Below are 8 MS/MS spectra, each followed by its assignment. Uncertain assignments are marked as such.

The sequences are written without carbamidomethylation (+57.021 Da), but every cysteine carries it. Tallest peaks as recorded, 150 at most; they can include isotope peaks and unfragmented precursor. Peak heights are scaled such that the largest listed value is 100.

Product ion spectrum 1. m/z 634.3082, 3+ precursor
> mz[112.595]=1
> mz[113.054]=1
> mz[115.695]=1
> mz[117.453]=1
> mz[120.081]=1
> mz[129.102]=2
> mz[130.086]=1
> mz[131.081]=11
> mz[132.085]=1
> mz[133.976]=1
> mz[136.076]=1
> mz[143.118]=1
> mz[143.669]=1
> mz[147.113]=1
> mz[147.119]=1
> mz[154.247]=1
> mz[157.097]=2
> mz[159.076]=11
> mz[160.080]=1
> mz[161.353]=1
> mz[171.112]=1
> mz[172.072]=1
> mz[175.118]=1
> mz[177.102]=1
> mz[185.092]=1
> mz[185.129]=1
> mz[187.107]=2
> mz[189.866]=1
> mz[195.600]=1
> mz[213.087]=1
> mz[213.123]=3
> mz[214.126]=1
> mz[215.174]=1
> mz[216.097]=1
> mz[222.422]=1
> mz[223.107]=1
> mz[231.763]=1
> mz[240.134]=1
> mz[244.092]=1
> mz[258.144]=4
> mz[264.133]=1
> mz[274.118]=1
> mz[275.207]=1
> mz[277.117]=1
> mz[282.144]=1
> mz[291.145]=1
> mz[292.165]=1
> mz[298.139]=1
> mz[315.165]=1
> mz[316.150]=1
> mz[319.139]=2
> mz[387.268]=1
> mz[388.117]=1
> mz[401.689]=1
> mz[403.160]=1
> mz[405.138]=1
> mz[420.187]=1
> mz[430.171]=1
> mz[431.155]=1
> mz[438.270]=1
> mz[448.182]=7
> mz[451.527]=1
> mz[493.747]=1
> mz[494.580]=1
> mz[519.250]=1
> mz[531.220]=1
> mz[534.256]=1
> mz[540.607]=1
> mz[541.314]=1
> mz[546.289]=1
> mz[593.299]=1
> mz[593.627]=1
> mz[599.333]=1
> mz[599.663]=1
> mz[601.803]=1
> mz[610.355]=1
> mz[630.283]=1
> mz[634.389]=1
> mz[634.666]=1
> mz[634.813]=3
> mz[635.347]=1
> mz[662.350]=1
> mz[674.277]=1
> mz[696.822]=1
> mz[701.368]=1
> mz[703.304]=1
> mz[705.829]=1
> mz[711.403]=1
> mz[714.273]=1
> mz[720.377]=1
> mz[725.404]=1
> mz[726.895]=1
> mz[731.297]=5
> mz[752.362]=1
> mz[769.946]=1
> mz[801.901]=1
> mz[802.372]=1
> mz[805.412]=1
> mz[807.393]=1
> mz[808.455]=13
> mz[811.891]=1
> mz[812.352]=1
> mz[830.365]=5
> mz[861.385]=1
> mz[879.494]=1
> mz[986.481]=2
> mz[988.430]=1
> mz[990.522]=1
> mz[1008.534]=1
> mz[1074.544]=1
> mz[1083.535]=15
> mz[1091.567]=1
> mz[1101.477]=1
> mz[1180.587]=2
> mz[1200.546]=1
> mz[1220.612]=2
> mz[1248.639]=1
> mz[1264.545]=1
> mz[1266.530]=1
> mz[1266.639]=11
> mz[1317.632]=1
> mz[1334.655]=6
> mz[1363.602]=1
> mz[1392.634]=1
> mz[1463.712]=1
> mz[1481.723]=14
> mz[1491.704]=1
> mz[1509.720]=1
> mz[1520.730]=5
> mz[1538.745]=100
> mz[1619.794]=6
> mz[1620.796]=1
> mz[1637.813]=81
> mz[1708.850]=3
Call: none found

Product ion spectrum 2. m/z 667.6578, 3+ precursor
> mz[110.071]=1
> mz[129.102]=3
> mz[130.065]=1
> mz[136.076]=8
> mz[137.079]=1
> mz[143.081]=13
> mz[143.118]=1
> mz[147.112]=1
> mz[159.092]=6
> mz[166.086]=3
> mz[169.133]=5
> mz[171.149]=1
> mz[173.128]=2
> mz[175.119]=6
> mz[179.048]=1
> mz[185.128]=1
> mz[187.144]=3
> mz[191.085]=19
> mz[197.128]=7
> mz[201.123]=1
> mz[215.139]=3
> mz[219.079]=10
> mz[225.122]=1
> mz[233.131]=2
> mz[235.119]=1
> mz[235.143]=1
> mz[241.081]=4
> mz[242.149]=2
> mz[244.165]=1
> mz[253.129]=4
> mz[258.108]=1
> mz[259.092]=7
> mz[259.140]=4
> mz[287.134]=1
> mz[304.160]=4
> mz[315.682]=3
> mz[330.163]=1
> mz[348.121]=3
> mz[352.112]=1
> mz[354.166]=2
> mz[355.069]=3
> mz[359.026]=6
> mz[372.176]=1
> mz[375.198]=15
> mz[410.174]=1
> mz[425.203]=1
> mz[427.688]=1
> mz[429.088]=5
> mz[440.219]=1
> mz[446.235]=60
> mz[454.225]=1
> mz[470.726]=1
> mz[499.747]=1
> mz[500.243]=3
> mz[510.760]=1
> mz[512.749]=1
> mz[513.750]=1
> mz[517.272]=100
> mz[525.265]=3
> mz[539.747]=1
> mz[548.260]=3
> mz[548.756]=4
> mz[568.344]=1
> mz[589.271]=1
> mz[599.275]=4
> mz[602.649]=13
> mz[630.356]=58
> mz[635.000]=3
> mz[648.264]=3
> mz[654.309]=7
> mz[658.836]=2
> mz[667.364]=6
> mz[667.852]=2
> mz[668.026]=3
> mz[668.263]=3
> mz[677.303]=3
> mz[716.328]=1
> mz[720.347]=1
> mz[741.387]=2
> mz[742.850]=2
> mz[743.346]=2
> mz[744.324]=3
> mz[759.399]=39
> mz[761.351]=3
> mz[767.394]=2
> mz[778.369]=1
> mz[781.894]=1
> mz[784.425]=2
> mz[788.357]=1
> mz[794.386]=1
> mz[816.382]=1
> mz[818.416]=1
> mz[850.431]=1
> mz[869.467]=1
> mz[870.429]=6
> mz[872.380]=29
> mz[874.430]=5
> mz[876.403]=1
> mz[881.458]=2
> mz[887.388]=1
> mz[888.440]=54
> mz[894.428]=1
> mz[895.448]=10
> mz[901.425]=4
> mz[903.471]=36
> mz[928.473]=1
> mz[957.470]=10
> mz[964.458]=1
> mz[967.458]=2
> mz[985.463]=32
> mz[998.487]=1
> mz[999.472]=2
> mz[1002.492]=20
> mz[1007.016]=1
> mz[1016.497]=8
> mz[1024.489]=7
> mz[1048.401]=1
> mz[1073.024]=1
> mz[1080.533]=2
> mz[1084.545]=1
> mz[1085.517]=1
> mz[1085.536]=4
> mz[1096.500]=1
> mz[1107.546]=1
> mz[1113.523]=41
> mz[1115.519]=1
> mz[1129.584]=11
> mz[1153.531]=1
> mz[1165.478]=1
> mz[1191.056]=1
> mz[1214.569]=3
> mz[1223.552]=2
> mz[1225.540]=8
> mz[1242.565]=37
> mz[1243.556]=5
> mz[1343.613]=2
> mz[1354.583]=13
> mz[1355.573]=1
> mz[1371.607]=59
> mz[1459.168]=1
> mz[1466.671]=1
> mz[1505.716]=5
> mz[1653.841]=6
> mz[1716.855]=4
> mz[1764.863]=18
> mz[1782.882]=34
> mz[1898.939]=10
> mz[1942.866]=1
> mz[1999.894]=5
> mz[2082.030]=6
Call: SLEAD(-h2o)LM(ox)QLQDELAAAER
Estimated confidence: 30%
Alternatives: S(-h2o)LEADLM(ox)QLQEDLAAAER, 15%; SLEAD(-h2o)LM(ox)QLQEDLAAAER, 15%; SLE(-h2o)ADLM(ox)QLQEDLAAAER, 10%
Interpreted peaks (top candidate): 143.081 [AA internal]; 173.128 [a2]; 175.119 [y1]; 185.128 [LA internal]; 201.123 [b2]; 242.149 [QL internal]; 259.140 [y5++]; 287.134 [y2-NH3]; 304.160 [y2]; 315.682 [y6++]; 330.163 [b3]; 375.198 [y3]; 446.235 [y4]; 500.243 [y5-NH3]; 517.272 [y5]; 630.356 [y6]; 741.387 [y7-H2O]; 759.399 [y7]; 874.430 [y8]; 957.470 [y17++]; 985.463 [y9-NH3]; 999.472 [b9]; 1002.492 [y9]; 1214.569 [a11]; 1225.540 [b11-NH3]; 1242.565 [b11]; 1343.613 [a12]; 1354.583 [b12-NH3]; 1371.607 [b12]; 1466.671 [b13-H2O]

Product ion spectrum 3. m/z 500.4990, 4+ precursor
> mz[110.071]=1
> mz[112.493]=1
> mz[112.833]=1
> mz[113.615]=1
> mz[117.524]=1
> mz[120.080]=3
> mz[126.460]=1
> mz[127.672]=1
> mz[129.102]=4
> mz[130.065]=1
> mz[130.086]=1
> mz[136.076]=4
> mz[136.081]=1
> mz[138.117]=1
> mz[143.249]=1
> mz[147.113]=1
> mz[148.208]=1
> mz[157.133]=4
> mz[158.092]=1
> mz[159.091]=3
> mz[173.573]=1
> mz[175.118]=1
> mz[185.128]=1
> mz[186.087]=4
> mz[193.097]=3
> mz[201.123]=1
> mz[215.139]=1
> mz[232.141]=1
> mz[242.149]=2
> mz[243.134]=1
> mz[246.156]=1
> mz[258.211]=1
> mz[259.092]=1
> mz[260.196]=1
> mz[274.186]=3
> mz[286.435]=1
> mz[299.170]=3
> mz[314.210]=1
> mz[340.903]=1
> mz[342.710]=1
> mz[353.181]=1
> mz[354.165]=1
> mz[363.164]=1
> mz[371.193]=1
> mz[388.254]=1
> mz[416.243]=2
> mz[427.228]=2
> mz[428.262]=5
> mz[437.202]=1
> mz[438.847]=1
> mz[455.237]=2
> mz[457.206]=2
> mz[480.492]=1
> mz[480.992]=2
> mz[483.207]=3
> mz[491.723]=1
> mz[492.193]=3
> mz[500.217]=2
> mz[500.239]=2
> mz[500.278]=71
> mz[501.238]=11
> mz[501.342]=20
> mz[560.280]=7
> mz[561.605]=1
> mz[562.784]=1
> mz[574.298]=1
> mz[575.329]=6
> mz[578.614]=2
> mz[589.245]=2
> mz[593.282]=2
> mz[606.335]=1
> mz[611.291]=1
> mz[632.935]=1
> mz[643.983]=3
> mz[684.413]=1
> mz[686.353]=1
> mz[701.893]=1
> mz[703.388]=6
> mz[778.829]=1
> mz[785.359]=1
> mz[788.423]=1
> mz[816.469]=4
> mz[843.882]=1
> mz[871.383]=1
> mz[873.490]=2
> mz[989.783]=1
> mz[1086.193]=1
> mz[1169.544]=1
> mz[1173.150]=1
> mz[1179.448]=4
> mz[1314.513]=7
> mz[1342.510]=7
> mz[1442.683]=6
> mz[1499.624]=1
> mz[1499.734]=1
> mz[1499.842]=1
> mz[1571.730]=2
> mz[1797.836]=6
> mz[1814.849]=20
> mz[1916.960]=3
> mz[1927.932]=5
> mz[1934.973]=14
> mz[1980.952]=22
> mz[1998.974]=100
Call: ALKDEEKM(ox)ELQEIQLK + a calcium ion in place of two protons (+37.947 Da) (site open)
Estimated confidence: 40%
Interpreted peaks: 129.102 [y1-H2O]; 130.086 [y1-NH3]; 147.113 [y1]; 157.133 [a2]; 185.128 [b2]; 260.196 [y2]; 388.254 [y3]; 455.237 [y7++]; 593.282 [y9++]; 843.882 [y13++]; 1442.683 [y11]; 1571.730 [y12]; 1797.836 [y14-NH3]; 1814.849 [y14]; 1927.932 [y15]; 1998.974 [prec]

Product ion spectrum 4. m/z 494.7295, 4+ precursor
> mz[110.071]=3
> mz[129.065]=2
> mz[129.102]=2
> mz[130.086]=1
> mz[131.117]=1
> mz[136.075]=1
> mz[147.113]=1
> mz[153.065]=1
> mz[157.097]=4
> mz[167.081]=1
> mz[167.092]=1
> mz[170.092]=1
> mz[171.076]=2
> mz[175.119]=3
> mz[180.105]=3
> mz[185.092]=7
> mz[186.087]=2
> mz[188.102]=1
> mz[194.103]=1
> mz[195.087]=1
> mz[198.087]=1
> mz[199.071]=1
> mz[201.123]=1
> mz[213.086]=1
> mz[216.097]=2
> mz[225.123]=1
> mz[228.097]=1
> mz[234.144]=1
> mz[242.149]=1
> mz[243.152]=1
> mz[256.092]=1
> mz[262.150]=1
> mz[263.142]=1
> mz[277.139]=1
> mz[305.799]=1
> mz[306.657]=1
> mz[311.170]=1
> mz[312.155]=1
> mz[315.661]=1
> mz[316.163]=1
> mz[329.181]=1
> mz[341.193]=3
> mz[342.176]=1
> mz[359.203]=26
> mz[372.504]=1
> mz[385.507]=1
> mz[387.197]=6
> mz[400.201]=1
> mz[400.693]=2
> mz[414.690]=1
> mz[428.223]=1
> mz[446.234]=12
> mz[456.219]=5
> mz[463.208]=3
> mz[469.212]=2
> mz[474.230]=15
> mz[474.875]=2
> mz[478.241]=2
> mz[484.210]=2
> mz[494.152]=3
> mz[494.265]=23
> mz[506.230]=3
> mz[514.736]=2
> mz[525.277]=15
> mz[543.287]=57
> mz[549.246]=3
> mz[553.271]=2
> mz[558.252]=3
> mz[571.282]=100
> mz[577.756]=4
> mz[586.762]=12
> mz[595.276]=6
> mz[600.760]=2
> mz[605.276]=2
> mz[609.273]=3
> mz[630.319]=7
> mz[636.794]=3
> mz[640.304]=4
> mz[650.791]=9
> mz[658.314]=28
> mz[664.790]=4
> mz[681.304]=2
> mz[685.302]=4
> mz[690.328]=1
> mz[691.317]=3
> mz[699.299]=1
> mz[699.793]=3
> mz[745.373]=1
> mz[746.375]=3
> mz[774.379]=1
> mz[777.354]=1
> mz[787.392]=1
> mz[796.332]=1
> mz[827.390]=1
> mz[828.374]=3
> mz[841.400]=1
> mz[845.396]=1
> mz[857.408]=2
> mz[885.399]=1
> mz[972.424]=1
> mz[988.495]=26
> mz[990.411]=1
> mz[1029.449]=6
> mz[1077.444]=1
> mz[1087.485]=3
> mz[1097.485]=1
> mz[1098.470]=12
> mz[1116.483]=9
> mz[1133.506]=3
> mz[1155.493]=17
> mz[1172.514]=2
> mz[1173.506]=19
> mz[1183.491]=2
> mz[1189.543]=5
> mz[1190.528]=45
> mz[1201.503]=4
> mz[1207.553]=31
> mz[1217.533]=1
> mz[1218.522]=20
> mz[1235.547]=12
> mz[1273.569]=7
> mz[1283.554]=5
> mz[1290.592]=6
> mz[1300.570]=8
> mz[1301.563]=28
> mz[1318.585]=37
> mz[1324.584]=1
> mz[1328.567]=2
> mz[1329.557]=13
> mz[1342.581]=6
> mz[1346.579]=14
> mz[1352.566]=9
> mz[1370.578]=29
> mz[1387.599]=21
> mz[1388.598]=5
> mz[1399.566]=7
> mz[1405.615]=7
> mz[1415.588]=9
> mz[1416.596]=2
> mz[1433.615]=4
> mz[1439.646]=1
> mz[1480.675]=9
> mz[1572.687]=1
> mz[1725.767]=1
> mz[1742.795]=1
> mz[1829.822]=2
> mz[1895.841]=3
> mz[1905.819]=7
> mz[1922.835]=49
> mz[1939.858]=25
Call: QSLGHGQHGSGSGQSPS(fo)PSR
Estimated confidence: 35%
Interpreted peaks: 110.071 [imm H]; 157.097 [SP-CO internal]; 167.081 [SP-H2O internal]; 167.092 [GH-CO internal]; 175.119 [y1]; 180.105 [y3++]; 185.092 [SP internal]; 186.087 [GQ internal]; 188.102 [a2]; 195.087 [GH internal]; 198.087 [b2-H2O]; 199.071 [b2-NH3]; 201.123 [SL internal]; 213.086 [PS(fo) internal]; 216.097 [b2]; 262.150 [y2]; 277.139 [y5-H2O++]; 311.170 [b3-H2O]; 312.155 [b3-NH3]; 329.181 [b3]; 341.193 [y3-H2O]; 342.176 [y3-NH3]; 359.203 [y3]; 414.690 [b8-NH3++]; 456.219 [y4-H2O]; 469.212 [b15+++]; 474.230 [y4]; 506.230 [b5-NH3]; 514.736 [b11-H2O++]; 553.271 [y5-H2O]; 558.252 [b12-H2O++]; 571.282 [y5]; 586.762 [b13-H2O++]; 640.304 [y6-H2O]; 650.791 [b14-H2O++]; 658.314 [y6]; 690.328 [b7-H2O]; 691.317 [b7-NH3]; 827.390 [b8-H2O]; 828.374 [b8-NH3]; 845.396 [b8]; 885.399 [b9-NH3]; 972.424 [b10-NH3]; 1029.449 [b11-NH3]; 1116.483 [b12-NH3]; 1133.506 [b12]; 1172.514 [b13-H2O]; 1173.506 [b13-NH3]; 1190.528 [b13]; 1290.592 [a14]; 1300.570 [b14-H2O]; 1301.563 [b14-NH3]; 1318.585 [b14]; 1387.599 [b15-H2O]; 1388.598 [b15-H2O 13C]; 1405.615 [b15]; 1572.687 [y16-H2O]; 1742.795 [y18-H2O]; 1829.822 [y19-H2O]

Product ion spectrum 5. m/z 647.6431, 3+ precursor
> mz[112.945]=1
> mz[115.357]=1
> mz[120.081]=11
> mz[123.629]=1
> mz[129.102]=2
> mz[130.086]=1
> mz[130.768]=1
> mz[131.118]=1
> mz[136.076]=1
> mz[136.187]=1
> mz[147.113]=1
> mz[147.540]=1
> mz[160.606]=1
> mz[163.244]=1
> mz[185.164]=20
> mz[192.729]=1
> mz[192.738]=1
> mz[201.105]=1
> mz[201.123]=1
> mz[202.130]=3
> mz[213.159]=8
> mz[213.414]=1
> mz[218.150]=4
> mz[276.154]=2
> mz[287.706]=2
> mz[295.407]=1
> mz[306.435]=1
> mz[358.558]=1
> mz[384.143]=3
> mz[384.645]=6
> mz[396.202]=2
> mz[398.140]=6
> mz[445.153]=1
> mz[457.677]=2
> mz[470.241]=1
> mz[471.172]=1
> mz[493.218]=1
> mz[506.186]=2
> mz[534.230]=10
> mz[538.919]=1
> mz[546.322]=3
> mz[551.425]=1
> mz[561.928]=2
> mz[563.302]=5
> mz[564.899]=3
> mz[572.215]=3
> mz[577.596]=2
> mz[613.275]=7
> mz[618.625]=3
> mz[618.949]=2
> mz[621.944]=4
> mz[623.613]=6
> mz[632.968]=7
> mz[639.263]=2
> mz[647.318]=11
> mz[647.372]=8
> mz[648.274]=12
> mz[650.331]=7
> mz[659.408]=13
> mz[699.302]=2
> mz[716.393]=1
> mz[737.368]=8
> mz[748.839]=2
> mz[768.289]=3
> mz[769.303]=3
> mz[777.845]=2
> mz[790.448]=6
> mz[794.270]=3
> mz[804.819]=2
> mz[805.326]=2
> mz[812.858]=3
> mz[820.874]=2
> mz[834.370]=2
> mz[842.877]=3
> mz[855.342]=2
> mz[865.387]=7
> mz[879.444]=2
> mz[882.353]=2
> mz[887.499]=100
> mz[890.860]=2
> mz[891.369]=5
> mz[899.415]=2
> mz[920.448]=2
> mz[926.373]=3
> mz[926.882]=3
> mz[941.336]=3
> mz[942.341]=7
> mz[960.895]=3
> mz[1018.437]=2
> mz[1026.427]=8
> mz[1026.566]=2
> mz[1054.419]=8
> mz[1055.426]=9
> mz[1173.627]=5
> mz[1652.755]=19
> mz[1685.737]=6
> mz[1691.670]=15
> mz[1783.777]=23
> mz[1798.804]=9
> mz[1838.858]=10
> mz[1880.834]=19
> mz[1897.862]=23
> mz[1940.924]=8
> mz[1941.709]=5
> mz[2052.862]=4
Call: VLDFEHFLPMLQTVAK with an iron(III) ion in place of three protons (+52.911 Da); the site is not settled
Estimated confidence: 90%
Source protein: Myosin light polypeptide 6 (Myl6, Q60605); Residues: 64-79
Interpreted peaks: 120.081 [imm F]; 129.102 [y1-H2O]; 130.086 [y1-NH3]; 147.113 [y1]; 185.164 [a2]; 201.123 [y2-NH3]; 213.159 [b2]; 218.150 [y2]; 470.241 [PMLQ internal]; 471.172 [b7++]; 546.322 [y5]; 659.408 [y6]; 790.448 [y7]; 794.270 [b6]; 812.858 [b13++]; 887.499 [y8]; 941.336 [b7]; 1026.427 [a8]; 1054.419 [b8]; 1055.426 [b8 13C]; 1940.924 [prec]

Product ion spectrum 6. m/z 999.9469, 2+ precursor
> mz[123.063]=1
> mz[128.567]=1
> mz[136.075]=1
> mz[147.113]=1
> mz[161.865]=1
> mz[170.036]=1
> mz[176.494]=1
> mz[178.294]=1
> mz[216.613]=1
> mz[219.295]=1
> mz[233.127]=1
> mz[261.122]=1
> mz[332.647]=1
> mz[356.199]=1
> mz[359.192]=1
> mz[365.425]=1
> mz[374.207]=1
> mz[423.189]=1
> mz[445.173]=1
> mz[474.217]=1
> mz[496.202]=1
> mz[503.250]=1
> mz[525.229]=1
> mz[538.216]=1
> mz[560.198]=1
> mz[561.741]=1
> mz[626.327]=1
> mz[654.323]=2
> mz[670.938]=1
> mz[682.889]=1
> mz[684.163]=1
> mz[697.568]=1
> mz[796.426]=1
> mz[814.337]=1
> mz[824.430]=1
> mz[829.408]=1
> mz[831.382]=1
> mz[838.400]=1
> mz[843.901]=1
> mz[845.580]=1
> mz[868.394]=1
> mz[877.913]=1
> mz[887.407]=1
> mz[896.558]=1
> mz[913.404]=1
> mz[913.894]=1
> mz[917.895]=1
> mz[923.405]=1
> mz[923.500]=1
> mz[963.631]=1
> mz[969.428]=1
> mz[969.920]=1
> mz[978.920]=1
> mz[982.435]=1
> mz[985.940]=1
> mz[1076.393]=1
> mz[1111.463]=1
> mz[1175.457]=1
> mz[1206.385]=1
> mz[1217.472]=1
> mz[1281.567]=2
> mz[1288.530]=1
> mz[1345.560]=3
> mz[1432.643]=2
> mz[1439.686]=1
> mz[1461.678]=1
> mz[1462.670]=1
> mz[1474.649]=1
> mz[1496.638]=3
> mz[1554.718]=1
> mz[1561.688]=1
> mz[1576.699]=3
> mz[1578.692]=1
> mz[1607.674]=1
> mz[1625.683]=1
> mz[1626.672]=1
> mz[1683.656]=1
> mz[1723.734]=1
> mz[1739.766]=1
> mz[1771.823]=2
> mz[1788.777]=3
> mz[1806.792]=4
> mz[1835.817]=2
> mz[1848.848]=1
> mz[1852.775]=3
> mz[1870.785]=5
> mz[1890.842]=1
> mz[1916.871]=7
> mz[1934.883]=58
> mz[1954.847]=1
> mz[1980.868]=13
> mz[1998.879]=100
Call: YPIEHGIITNWDDM(ox)EK with a sodium ion in place of a proton (+21.982 Da) (unlocalised)
Estimated confidence: 40%
Interpreted peaks: 136.075 [imm Y]; 147.113 [y1]; 233.127 [a2]; 261.122 [b2]; 356.199 [b3-H2O]; 359.192 [y3-CH4SO]; 374.207 [b3]; 423.189 [y3]; 474.217 [y4-CH4SO]; 503.250 [b4]; 538.216 [y4]; 654.323 [b11-NH3++]; 917.895 [b15-H2O++]; 923.500 [b8]; 1076.393 [y8]; 1432.643 [y12-CH4SO]; 1461.678 [b12]; 1462.670 [b12 13C]; 1496.638 [y12]; 1561.688 [y13-CH4SO]; 1576.699 [b13]; 1607.674 [y13-H2O]; 1625.683 [y13]; 1723.734 [b14]; 1771.823 [y15-CH4SO]; 1788.777 [b15-CH4SO]; 1835.817 [y15]; 1852.775 [b15]; 1998.879 [prec]

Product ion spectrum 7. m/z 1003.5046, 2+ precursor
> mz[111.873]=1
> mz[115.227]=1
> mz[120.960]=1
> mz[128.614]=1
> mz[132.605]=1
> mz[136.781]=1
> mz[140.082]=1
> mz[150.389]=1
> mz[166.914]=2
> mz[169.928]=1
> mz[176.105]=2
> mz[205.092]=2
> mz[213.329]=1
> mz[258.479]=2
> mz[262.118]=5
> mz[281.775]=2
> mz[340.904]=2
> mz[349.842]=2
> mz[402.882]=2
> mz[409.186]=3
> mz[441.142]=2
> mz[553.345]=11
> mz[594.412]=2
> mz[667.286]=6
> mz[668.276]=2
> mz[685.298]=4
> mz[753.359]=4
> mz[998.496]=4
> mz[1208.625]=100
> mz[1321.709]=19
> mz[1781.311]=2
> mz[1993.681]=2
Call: EFFNFLPLS(fo)SQDPAPIR
Estimated confidence: 20%
Alternatives: EFFNFLPLSS(fo)QDPAPIR, 20%
These differ only in where the modification sits.
Interpreted peaks (top candidate): 262.118 [FN internal]; 409.186 [FFN internal]; 553.345 [y5]; 667.286 [b5-H2O]; 668.276 [b5-NH3]; 685.298 [b5]; 998.496 [y9]; 1208.625 [y11]; 1321.709 [y12]

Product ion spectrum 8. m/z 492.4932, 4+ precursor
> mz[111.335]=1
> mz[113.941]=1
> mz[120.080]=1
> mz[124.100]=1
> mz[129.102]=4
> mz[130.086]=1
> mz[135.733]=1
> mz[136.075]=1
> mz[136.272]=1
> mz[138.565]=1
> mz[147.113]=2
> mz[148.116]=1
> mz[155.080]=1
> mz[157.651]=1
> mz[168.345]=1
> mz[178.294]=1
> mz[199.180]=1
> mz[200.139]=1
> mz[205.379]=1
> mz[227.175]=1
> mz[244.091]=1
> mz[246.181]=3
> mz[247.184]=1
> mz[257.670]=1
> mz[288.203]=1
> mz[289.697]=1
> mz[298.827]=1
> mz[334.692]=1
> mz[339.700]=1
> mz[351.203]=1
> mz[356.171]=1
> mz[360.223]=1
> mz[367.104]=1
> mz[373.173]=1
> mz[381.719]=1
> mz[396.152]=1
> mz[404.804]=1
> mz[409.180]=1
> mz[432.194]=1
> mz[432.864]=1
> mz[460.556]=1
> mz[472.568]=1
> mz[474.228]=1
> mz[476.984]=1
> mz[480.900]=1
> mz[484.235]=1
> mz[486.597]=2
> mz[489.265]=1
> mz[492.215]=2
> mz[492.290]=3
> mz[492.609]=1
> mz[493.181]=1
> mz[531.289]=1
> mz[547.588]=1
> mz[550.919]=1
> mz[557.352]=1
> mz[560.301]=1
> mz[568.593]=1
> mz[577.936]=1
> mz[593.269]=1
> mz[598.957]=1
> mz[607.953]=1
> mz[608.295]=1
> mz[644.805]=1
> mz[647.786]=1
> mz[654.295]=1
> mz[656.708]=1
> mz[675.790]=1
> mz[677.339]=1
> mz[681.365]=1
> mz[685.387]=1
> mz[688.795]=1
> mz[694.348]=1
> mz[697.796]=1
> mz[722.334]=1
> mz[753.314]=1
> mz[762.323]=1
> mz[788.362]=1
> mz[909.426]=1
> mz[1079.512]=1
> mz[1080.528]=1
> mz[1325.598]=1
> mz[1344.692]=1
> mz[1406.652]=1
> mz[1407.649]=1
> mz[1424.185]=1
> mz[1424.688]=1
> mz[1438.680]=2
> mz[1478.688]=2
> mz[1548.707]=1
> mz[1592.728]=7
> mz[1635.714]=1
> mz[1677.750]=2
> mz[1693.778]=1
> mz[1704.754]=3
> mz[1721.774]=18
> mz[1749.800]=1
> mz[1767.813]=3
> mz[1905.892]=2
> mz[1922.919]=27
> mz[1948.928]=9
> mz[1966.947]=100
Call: AKQTLENERGELANEVK and a calcium ion in place of two protons (+37.947 Da), position not fixed by the fragments
Estimated confidence: 40%
Interpreted peaks: 129.102 [y1-H2O]; 130.086 [y1-NH3]; 147.113 [y1]; 148.116 [y1 13C]; 200.139 [b2]; 246.181 [y2]; 247.184 [y2 13C]; 432.194 [b11+++]; 489.265 [y4]; 560.301 [y5]; 647.786 [b11++]; 788.362 [b14-NH3++]; 1407.649 [b12]; 1478.688 [b13]; 1592.728 [b14]; 1693.778 [a15]; 1704.754 [b15-NH3]; 1721.774 [b15]; 1749.800 [y15-H2O]; 1767.813 [y15]; 1966.947 [prec]

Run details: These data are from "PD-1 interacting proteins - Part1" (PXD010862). Species of origin: Mus musculus. The study identifies proteins interacting with the coinhibitory receptor PD-1 in primary mouse CD4+ effector T cells by affinity purification of endogenously Twin-Strep-tagged PD-1 followed by mass spectrometry. Cells from PD-1-OST knock-in mice and from wild-type control mice were left unstimulated or treated with pervanadate for 2, 5 or 15 min, in three independent biological replicates. Short-term expanded CD4+ T cells were lysed in n-dodecyl-β-maltoside buffer. Affinity purification was on Strep-Tactin beads with D-biotin elution, then tryptic digestion. Analysis was on an Orbitrap Fusion Lumos using DDA HCD for the spectral library and SWATH-MS for quantification. Protease: trypsin. Spectrometer: Orbitrap Fusion Lumos. Where isotope peaks gave a fragment's charge, it was converted to its singly charged m/z.